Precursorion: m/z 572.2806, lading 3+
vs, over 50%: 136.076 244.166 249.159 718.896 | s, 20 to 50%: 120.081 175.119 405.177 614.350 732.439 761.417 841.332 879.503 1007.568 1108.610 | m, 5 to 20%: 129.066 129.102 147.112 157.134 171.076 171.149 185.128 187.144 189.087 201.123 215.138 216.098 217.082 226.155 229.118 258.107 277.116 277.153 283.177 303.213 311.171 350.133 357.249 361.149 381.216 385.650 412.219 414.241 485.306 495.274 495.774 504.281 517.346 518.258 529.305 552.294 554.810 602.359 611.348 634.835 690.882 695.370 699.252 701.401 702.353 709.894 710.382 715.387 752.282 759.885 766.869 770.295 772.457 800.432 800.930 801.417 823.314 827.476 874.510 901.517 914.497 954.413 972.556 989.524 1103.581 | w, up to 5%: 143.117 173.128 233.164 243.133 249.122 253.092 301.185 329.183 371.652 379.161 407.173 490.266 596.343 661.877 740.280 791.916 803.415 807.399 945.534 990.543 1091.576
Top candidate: TDETHDAALFEQIPK, firm, 99%
PTMs: none
Elemental formula: C75H115N19O27
Monoisotopic mass: 1713.8210 Da
Error: -0.6 ppm
Bond coverage: 12 of 14
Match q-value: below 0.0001
Neutral mass: 1713.820 Da
Order not shown by the fragments: E3-T4, H5-D6
Ions assigned: 147.112 y1 | 244.166 y2 | 357.249 y3 | 485.306 y4 | 614.350 y5 | 761.417 y6 | 381.216 y6(2+) | 874.510 y7 | 945.534 y8 | 634.835 y11(2+) | 807.399 y14(2+) | 217.082 b2 | 699.252 b6 | 350.133 b6(2+) | 770.295 b7 | 385.650 b7(2+) | 841.332 b8 | 954.413 b9 | 129.102 y1-H2O | 226.155 y2-H2O | 596.343 y5-H2O | 752.282 b7-H2O | 823.314 b8-H2O | 189.087 a2 | 258.107 int(DAA) | 405.177 int(FEQ) | 518.258 int(LFEQ) | 120.081 Imm-F

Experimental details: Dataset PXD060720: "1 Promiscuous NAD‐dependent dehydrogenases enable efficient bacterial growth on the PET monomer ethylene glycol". This one is from Paracoccus denitrificans SD1. Proteins were subjected to digestion with trypsin. Instrument: Orbitrap Exploris 480 (fragmentation by HCD).